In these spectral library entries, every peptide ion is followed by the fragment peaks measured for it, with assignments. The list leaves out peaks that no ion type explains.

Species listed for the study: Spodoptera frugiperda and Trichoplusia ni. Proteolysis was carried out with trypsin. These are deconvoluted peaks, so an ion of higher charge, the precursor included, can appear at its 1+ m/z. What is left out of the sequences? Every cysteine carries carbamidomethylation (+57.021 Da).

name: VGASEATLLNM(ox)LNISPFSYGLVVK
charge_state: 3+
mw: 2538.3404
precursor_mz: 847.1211
x: [120.081, 129.102, 130.086, 147.113, 157.098, 185.092, 200.139, 215.139, 216.099, 217.082, 217.132, 228.134, 245.128, 246.182, 262.087, 270.179, 288.119, 297.155, 315.165, 345.142, 345.249, 375.167, 421.210, 426.197, 433.246, 458.330, 488.254, 489.212, 497.233, 515.248, 515.357, 548.808, 598.286, 665.334, 678.418, 701.388, 711.361, 729.379, 765.450, 824.450, 842.462, 912.514, 956.506, 1009.573, 1085.533, 1096.606, 1103.535, 1209.690, 1323.737, 1436.798]
RelativeIntensity: [3, 2, 1, 3, 11, 1, 5, 2, 2, 2, 4, 12, 1, 2, 8, 2, 4, 2, 5, 2, 3, 8, 2, 3, 2, 1, 2, 5, 2, 2, 9, 2, 7, 14, 8, 2, 10, 10, 18, 5, 6, 11, 7, 100, 4, 70, 23, 19, 15, 2]
ion: ["imm F", "a2", "y1-NH3", "y1", "b2", "int. SP", "a3", "int. TL", "int. GAS", "int. SE", "int. PF-CO", "b3", "int. PF", "y2", "int. NM(ox)", "int. GLV", "int. ASE", "b4-H2O", "b4", "int. GASE", "y3", "int. LNM(ox)", "int. SYGL", "b5-H2O", "int. YGLV", "y4", "int. LLNM(ox)", "int. NM(ox)LN", "b6-H2O", "b6", "y5", "y10²⁺", "b7-H2O", "int. PFSYGL", "y6", "a8", "b8-H2O", "b8", "y7", "b9-H2O", "b9", "y8", "b10", "y9", "b11-H2O", "y10", "b11", "y11", "y12", "y13"]
Match confidence: firm

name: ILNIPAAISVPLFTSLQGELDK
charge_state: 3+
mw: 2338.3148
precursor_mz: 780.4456
x: [120.081, 130.086, 141.102, 147.113, 169.097, 183.113, 183.149, 199.181, 200.140, 201.123, 211.144, 227.176, 228.135, 240.135, 249.123, 262.140, 282.182, 315.130, 341.219, 353.219, 358.212, 375.225, 426.308, 440.250, 454.303, 459.259, 504.267, 539.322, 561.290, 622.392, 659.382, 671.336, 672.321, 676.406, 689.347, 693.431, 802.432, 806.515, 875.537, 889.463, 893.547, 972.504, 990.510, 1137.580, 1250.665, 1329.705, 1347.717, 1446.784, 1533.831]
RelativeIntensity: [6, 1, 1, 3, 4, 2, 13, 11, 7, 1, 11, 12, 5, 12, 1, 5, 2, 1, 41, 12, 5, 6, 9, 9, 11, 3, 2, 4, 16, 7, 1, 2, 7, 4, 12, 16, 11, 6, 16, 25, 3, 1, 33, 41, 11, 12, 100, 1, 6]
ion: ["imm F", "y1-NH3", "int. PA-CO", "y1", "int. PA", "int. IS-H2O", "int. IP-CO", "a2", "int. LN-CO", "int. IS", "int. IP", "b2", "int. LN", "int. PAA", "int. FT", "y2", "int. IPA", "int. QGE", "b3", "int. IPAA", "int. PLF", "y3", "a4", "int. PAAIS", "b4", "int. PLFT", "y4", "int. PAAISV", "y5", "b6", "int. PLFTSL", "y6-H2O", "y6-NH3", "b7-NH3", "y6", "b7", "y7", "b8", "b9-H2O", "y8", "b9", "y9-H2O", "y9", "y10", "y11", "y12-H2O", "y12", "y13", "y14"]
Match confidence: firm

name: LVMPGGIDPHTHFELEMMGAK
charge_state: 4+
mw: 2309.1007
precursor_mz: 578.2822
x: [120.081, 129.102, 130.086, 147.113, 185.165, 212.104, 213.160, 235.119, 275.171, 325.186, 336.167, 343.164, 406.212, 440.214, 537.251, 596.778, 666.302, 755.356, 779.378, 906.923, 908.426, 1055.496, 1192.548, 1293.610, 1430.672, 1527.711, 1869.865, 1966.909]
RelativeIntensity: [2, 3, 2, 3, 34, 3, 23, 6, 5, 2, 1, 2, 2, 29, 3, 2, 2, 6, 3, 2, 8, 6, 5, 5, 15, 100, 40, 17]
ion: ["imm F", "y1-H2O", "y1-NH3", "y1", "a2", "int. PGG", "b2", "int. PH", "y3", "int. PGGI", "int. PHT", "int. GGID", "y4", "int. PGGID", "y5", "y10²⁺", "y6", "y13-H2O²⁺", "y7", "y16²⁺", "y8", "y9", "y10", "y11", "y12", "y13", "y17", "y18"]
Match confidence: firm

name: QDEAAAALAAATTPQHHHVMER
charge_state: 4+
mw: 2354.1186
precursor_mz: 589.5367
x: [143.082, 157.134, 175.121, 185.129, 201.088, 214.119, 226.119, 227.067, 244.094, 244.128, 256.165, 285.155, 304.162, 316.114, 327.166, 327.204, 356.109, 363.178, 373.137, 387.151, 396.188, 427.147, 435.204, 444.175, 497.202, 498.185, 515.211, 534.271, 568.239, 569.222, 629.292, 639.275, 657.285, 671.331, 752.355, 770.370, 808.390, 823.393, 840.927, 841.408, 894.437, 912.445, 945.449, 1073.510, 1152.545, 1170.561, 1253.590, 1271.608, 1354.646, 1372.657, 1425.682, 1443.693, 1496.719, 1514.731, 1567.757, 1585.769, 1698.854, 1769.891, 1840.933]
RelativeIntensity: [4, 2, 3, 3, 2, 4, 4, 2, 2, 1, 4, 2, 1, 2, 2, 2, 6, 2, 1, 2, 1, 7, 5, 2, 2, 6, 3, 6, 5, 6, 2, 1, 38, 17, 11, 22, 22, 6, 2, 15, 1, 3, 21, 5, 4, 100, 3, 29, 5, 37, 15, 59, 16, 77, 13, 61, 9, 4, 2]
ion: ["int. AA", "int. AL-CO", "y1", "int. AL", "int. EA", "int. AAA", "int. PQ", "b2-NH3", "b2", "int. AAT", "int. AAL", "int. AAAA", "y2", "int. DEA", "y5-H2O²⁺", "int. AAAL", "b3-NH3", "int. PQH", "b3", "int. DEAA", "y6-NH3²⁺", "b4-NH3", "y3", "b4", "b5-H2O", "b5-NH3", "b5", "y4", "b6-H2O", "b6-NH3", "a7", "b7-H2O", "b7", "y5", "b8-H2O", "b8", "y6", "b9-H2O", "y15-H2O²⁺", "b9", "b10-H2O", "b10", "y7", "y8", "y9-H2O", "y9", "y10-H2O", "y10", "y11-H2O", "y11", "y12-H2O", "y12", "y13-H2O", "y13", "y14-H2O", "y14", "y15", "y16", "y17"]
Match confidence: firm

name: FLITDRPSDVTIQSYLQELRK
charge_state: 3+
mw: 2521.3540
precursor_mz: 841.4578
x: [120.081, 233.165, 261.160, 329.185, 416.300, 673.399, 786.487, 949.548, 1036.576, 1045.526, 1147.607, 1164.635, 1228.620, 1245.648, 1358.720, 2149.148, 2262.204]
RelativeIntensity: [16, 34, 24, 12, 9, 13, 26, 23, 100, 16, 12, 54, 12, 41, 35, 22, 53]
ion: ["imm F", "a2", "b2", "int. IQS", "y3", "y5", "y6", "y7", "y8", "b9", "y9-NH3", "y9", "b11-NH3", "b11", "b12", "y18", "y19"]
Match confidence: firm

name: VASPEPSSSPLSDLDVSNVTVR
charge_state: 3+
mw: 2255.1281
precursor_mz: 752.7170
x: [157.098, 171.112, 175.119, 185.092, 199.107, 201.123, 227.102, 229.118, 258.144, 272.124, 314.136, 375.235, 413.204, 474.303, 484.243, 588.346, 675.380, 774.443, 842.385, 889.474, 1002.549, 1204.614, 1254.587]
RelativeIntensity: [4, 8, 6, 5, 4, 6, 14, 6, 4, 6, 5, 16, 7, 6, 16, 20, 86, 41, 28, 100, 15, 26, 8]
ion: ["int. SP-CO", "b2", "y1", "int. SP", "int. PE-CO", "int. LS", "int. PE", "int. DL", "b3", "int. PSS", "int. SPE", "y3", "int. PLSD", "y4", "b5", "y5", "y6", "y7", "b9", "y8", "y9", "y11", "b13"]
Match confidence: firm